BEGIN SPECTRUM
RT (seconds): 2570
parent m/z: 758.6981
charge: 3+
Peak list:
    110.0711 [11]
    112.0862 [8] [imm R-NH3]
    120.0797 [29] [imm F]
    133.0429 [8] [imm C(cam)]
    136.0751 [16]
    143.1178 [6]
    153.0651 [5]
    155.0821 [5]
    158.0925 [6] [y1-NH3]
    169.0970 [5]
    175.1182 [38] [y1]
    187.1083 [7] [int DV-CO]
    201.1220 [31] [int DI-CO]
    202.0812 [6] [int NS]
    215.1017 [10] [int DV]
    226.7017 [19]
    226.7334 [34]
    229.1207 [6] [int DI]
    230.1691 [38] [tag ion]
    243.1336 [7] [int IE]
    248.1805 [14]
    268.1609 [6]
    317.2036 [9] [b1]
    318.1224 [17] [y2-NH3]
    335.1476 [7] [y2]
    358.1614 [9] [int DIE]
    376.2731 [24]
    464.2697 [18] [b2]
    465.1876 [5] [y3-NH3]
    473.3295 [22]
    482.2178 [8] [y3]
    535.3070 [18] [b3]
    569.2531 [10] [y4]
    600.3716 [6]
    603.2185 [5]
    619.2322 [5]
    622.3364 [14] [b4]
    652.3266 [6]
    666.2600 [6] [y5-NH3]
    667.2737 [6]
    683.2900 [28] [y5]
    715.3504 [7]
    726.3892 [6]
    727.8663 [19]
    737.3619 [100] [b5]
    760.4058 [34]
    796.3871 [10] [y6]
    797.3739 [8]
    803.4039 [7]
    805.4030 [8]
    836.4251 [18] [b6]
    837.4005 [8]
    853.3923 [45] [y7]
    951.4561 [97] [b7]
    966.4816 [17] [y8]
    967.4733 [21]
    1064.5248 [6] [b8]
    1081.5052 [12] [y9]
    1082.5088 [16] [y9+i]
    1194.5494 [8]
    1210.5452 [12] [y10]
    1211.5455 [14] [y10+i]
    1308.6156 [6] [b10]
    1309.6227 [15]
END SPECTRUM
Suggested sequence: (+229.16)-SFASDVDIEDLGLNSFC(+57.02)R
Assignment confidence: 99%
Modified residues: a TMT 6/10/11-plex tag on the N-terminus and carbamidomethylation on C17
Formula: C95[13C]4H153N24[15N]O34S
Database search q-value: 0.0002
Observed mass: 2273.072 Da
Order not fixed by the main ion series: none

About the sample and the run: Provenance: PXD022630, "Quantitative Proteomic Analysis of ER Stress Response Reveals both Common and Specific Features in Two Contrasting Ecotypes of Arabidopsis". organism=Arabidopsis thaliana. The sample: material: whole seedlings. Enzymatic digestion was performed using trypsin. The spectra come from Q Exactive, and fragmentation was by HCD.